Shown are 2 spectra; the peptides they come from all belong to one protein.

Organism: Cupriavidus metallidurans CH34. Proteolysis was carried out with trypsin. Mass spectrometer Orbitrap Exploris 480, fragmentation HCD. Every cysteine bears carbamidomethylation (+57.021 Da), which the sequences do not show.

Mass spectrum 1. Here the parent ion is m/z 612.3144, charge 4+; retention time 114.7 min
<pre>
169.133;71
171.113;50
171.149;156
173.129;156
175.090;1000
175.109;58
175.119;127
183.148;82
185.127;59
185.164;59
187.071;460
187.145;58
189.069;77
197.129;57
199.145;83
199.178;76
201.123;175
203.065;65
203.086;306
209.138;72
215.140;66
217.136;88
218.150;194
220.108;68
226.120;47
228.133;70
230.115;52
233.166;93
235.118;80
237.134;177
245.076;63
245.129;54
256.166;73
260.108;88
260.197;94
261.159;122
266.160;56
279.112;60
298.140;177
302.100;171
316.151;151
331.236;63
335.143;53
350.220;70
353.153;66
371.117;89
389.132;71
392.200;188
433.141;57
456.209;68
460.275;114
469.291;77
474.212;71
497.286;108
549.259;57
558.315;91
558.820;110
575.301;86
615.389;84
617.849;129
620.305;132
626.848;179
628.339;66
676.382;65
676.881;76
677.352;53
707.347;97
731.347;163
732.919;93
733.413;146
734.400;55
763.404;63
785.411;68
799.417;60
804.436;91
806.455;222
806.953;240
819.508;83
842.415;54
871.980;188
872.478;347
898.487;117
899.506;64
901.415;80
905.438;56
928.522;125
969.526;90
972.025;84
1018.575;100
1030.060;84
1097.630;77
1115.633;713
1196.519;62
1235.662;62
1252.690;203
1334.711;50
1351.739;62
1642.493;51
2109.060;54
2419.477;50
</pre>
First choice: AMGEDSLMFLVHPTLTKDEIAK, high, 99%
Identified fragments:
| m/z | ion |
|---|---|
| 175.090 | a2 |
| 1115.633 | y10 |
| 872.478 | y15^2 iso1 |
| 203.086 | b2 |
| 806.953 | y14^2 iso1 |
| 806.455 | y14^2 |
| 1252.690 | y11 |
| 218.150 | y2 |
| 392.200 | int(LMF) |
| 871.980 | y15^2 |
| 626.848 | y11^2 |
| 298.140 | int(DSL-H2O) |
| 201.123 | y2-NH3 |
| 302.100 | int(GED) |
| 316.151 | int(DSL) |
| 617.849 | y11-H2O^2 |
| 928.522 | y16^2 |
| 460.275 | y4 |
| 558.820 | y10^2 iso1 |
| 497.286 | int(FLVH) |
| 1018.575 | y9 |
| 732.919 | y13^2 |
| 558.315 | y10^2 |
| 804.436 | y7 |
| 260.108 | b3 |
| 575.301 | y5 |
| 972.025 | y17^2 |
| 1097.630 | y10-H2O |
| 676.881 | y12^2 iso1 |
| 389.132 | int(GEDS) |
| 350.220 | int(LVH) |
| 676.382 | y12^2 |
| 899.506 | y8-H2O |
| 331.236 | y3 |
| 1351.739 | y12 |
| 1235.662 | y11-NH3 |
| 433.141 | int(MGED) |
| 1334.711 | y12-NH3 |

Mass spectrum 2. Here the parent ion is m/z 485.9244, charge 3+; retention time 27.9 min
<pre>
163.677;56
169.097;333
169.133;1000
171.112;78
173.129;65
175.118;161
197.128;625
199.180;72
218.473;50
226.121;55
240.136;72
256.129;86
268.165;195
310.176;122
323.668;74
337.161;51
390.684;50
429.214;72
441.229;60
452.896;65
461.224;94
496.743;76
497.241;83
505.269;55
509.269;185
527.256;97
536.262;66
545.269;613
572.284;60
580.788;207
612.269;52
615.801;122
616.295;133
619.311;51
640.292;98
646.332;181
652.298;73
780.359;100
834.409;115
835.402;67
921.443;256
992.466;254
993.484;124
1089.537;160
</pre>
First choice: VPVAPASSTHAQYK, high, 99%
Identified fragments:
| m/z | ion |
|---|---|
| 169.133 | a2 |
| 197.128 | b2 |
| 545.269 | y10^2 |
| 169.097 | int(AP) |
| 921.443 | y8 |
| 580.788 | y11^2 |
| 268.165 | int(PVA) |
| 509.269 | y4 |
| 646.332 | y5 |
| 1089.537 | y10 |
| 310.176 | y2 |
| 834.409 | y7 |
| 461.224 | y8^2 |
| 256.129 | int(PAS) |
| 497.241 | y9^2 iso1 |
| 171.112 | int(VA) |
| 496.743 | y9^2 |
| 323.668 | y5^2 |
| 240.136 | int(APA) |
| 536.262 | y10-H2O^2 |
| 337.161 | int(HAQ) |

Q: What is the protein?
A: Aminotransferase (DegT/DnrJ/EryC1/StrS-family) (Rmet_2724, Q1LJS9).

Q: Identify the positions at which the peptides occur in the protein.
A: VPVAPASSTHAQYK (283-296), AMGEDSLMFLVHPTLTKDEIAK (356-377).

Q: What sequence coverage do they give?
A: 9% of the sequence (36 out of 391 residues).